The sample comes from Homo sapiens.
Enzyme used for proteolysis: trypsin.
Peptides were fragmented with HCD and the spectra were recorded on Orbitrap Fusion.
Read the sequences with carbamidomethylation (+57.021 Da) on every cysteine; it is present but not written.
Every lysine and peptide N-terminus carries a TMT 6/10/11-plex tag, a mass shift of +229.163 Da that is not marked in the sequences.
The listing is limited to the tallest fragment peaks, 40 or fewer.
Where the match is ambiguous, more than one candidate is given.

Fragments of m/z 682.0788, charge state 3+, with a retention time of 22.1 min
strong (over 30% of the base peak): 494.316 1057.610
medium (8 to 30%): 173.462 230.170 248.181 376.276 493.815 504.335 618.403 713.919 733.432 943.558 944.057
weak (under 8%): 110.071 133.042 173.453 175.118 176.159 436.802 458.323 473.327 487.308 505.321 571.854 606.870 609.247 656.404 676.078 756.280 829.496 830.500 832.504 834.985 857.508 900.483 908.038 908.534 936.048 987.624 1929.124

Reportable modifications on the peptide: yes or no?
No, there is none to report.

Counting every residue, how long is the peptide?
The peptide has 13 residues.

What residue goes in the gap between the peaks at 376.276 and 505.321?
The peaks are 129.045 apart, matching glutamate (E) with residue mass 129.043.

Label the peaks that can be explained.
376.276 (y1 +K), 505.321 (y2 +E), 618.403 (y3 +L), 733.432 (y4 +D), 832.504 (y5 +V), 1057.610 (y8 +PGA), 857.508 (y12^2), 436.802 (b4^2), 987.624 (b5 +D), 494.316 (b5^2), 606.870 (b8^2 +PGA), 656.404 (b9^2 +V), 713.919 (b10^2 +D), 834.985 (b12^2 +LE), 487.308 (y2-H2O), 676.078 (prec-H2O^3), 230.170 (intact tag)

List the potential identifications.
1) TALKDPGAVDLEK	0.99

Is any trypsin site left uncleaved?
Uncut after K4; total 1.

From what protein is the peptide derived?
MIF4G domain-containing protein (MIF4GD, A9UHW6), residues 24 to 36.

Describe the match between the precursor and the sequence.
Calculation gives m/z 682.0801, hence an error of -1.9 ppm.